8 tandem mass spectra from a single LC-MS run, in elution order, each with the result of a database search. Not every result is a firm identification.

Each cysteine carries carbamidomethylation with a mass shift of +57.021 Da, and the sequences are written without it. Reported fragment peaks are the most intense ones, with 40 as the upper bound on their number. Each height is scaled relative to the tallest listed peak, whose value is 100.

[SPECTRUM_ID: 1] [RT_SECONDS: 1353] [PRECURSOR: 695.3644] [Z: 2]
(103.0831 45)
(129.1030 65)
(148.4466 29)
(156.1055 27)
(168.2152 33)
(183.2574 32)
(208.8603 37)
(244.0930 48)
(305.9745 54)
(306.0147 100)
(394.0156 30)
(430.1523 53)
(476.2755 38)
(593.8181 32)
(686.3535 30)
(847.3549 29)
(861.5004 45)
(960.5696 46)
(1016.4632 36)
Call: DANEVEKKESLK
Reliability: 90%
Modified residues: none
Bonds covered: 3 of 11
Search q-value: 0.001
Protein's organism: Homo sapiens
Residues the ladder does not order: D1-E4, E6-K8, E9-K12
Peak annotations:
129.1030 y1-18
430.1523 b4
476.2755 y4
593.8181 y10-17^2
686.3535 prec-18^2
861.5004 y7
960.5696 y8

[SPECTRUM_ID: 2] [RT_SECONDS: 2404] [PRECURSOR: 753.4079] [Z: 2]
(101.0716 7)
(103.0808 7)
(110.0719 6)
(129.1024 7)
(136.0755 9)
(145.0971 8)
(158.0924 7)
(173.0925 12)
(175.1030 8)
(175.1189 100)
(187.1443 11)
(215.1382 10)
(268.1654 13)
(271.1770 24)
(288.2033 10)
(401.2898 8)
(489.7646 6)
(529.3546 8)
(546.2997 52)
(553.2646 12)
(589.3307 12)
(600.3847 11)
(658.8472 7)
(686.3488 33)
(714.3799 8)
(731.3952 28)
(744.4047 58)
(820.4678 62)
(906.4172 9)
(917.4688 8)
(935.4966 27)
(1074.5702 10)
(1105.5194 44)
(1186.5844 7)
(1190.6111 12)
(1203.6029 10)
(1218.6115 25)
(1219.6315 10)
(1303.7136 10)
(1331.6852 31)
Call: ATIERDGYAQILR
Reliability: 99%
Modified residues: none
Bonds covered: 9 of 12
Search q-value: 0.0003
Protein's organism: Homo sapiens
Residues the ladder does not order: A1-T2, I3-E4, G7-Y8
Peak annotations:
101.0716 Imm-Q
136.0755 Imm-Y
145.0971 a2
158.0924 y1-17
173.0925 b2
175.1189 y1
187.1443 internal TI-28
215.1382 internal TI
268.1654 b3-18
271.1770 y2-17
288.2033 y2
401.2898 y3
529.3546 y4
546.2997 y9^2
553.2646 b10^2
600.3847 y5
658.8472 y11-17^2
686.3488 b6
744.4047 prec-18^2
820.4678 y7
906.4172 b8
917.4688 y8-18
935.4966 y8
1074.5702 y9-17
1105.5194 b10
1190.6111 a11
1203.6029 y10-17
1218.6115 b11
1331.6852 b12

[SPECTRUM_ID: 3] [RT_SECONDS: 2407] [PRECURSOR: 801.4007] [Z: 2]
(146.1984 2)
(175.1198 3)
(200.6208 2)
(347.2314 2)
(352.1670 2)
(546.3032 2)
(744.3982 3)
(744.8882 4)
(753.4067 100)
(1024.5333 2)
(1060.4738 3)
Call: AFSNASDRAKHQNR
Reliability: 60%
Peak annotations:
175.1198 y1
753.4067 y6
1024.5333 y8

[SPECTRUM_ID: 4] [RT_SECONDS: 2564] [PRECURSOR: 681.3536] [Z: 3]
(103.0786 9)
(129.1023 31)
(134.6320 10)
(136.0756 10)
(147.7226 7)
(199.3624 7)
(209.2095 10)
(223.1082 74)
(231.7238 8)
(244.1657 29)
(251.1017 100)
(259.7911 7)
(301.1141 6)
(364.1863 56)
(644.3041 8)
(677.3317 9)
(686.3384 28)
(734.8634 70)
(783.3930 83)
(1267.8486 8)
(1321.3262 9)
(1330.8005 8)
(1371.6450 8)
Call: SYLLPPPQTDDKINSEPK
Reliability: 90%
Modified residues: none
Bonds covered: 6 of 17
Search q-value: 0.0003
Protein's organism: Homo sapiens
Residues the ladder does not order: S1-Y2, P7-E16, P17-K18
Peak annotations:
129.1023 y1-18
136.0756 Imm-Y
223.1082 a2
244.1657 y2
251.1017 b2
364.1863 b3
677.3317 y12-18^2
686.3384 y12^2
734.8634 y13^2
783.3930 y14^2

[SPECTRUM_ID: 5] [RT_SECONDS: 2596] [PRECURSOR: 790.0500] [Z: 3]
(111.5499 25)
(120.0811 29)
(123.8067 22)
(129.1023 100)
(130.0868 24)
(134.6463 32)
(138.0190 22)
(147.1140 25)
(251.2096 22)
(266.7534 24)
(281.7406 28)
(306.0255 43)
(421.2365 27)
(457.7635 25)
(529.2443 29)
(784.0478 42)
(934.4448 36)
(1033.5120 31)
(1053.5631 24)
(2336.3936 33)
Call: no confident match

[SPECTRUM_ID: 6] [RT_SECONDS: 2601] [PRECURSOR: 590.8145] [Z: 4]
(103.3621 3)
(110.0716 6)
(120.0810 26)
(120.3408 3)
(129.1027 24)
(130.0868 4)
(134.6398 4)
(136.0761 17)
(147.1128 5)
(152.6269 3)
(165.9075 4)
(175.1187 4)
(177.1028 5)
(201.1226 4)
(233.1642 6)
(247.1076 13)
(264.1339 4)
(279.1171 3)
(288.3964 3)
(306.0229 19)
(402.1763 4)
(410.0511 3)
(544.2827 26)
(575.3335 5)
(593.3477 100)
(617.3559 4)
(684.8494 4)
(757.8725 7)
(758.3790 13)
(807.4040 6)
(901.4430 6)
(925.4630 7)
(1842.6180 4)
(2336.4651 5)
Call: unknown

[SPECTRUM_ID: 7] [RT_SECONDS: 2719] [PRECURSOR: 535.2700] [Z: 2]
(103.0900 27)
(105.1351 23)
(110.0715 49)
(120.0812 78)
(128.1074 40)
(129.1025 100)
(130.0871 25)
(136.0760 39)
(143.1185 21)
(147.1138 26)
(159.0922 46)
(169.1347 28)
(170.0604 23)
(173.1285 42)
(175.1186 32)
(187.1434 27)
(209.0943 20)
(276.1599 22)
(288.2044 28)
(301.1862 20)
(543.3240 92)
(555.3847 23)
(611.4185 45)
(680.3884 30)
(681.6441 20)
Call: unknown

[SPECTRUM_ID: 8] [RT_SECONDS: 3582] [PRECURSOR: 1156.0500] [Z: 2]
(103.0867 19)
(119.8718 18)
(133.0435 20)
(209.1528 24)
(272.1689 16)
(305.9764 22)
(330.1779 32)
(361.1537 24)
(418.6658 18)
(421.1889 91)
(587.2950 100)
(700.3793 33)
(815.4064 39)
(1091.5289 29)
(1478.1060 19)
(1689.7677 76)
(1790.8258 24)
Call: none found

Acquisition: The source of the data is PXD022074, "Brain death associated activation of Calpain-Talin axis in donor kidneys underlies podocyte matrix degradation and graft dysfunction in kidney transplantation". The sample was prepared from Homo sapiens. Experimental condition: run type: fraction series; material: kidney cortex biopsy, pooled; fraction: gel slice 09. Protease for the digest: trypsin. Analysis was carried out on Q Exactive HF.